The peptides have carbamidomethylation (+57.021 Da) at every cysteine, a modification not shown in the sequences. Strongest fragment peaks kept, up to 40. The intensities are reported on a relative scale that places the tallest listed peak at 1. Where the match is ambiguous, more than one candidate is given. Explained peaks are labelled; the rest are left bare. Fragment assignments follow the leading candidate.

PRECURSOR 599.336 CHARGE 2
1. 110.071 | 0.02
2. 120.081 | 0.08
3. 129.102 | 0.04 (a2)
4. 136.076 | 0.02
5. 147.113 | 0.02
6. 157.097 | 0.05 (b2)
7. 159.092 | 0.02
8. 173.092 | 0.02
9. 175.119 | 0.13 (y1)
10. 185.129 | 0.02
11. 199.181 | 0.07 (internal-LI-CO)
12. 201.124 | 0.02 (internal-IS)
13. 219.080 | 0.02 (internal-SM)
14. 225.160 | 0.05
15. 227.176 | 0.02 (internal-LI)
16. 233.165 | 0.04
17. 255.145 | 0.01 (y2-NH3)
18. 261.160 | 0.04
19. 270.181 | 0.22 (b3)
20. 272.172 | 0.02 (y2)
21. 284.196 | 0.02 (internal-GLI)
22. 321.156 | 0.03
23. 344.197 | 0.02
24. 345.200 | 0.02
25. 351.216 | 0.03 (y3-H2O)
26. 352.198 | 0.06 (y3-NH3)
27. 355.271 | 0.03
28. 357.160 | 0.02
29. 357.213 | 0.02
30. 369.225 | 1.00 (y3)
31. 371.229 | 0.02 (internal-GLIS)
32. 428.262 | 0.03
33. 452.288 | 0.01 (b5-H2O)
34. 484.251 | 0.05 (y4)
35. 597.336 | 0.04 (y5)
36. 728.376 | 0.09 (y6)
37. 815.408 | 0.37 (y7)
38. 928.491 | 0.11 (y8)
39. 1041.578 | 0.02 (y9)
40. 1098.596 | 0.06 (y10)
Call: VGLISMIDPPR (moderate); VGLLSMIDPPR (very low)
Precursor neutral mass: 1196.657 Da

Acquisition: Biological source: Homo sapiens. Conditions of this sample: clinical group: histologically normal; time: adult; material: frontal cortex; extract: basic reversed-phase peptide fractionation; method: basic reversed-phase fractionation, LTQ Orbitrap Elite; fraction: 01. Fragmentation | HCD.